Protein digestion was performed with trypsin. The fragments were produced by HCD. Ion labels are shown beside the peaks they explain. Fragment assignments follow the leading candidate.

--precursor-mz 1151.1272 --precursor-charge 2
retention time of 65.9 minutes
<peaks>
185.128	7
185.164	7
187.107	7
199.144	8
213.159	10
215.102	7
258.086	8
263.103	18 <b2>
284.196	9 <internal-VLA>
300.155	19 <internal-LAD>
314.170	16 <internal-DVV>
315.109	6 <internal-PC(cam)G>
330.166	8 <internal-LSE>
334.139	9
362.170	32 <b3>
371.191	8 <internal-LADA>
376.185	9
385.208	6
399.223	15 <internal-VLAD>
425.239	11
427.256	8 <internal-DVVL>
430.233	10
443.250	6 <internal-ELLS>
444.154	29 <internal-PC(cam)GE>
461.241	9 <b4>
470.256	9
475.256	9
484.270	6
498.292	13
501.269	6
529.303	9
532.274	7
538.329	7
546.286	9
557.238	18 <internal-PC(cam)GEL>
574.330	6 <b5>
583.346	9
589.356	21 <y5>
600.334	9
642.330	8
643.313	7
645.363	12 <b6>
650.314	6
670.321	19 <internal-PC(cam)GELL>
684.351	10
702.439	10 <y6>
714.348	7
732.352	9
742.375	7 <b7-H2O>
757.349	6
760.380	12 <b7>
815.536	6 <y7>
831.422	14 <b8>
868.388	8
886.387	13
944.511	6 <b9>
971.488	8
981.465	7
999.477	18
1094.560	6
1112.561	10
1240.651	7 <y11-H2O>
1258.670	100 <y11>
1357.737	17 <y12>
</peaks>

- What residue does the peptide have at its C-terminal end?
  K, that is, lysine.

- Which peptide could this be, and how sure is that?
  1. FDVVLADALVPC(cam)GELLSELLK, 99%

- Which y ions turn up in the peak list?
  y5, y6, y7, y11 and y12.

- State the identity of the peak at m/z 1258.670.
  At m/z 1258.670 the ion is y11, which denotes the last 11 residues (PCGELLSELLK), charge 1+.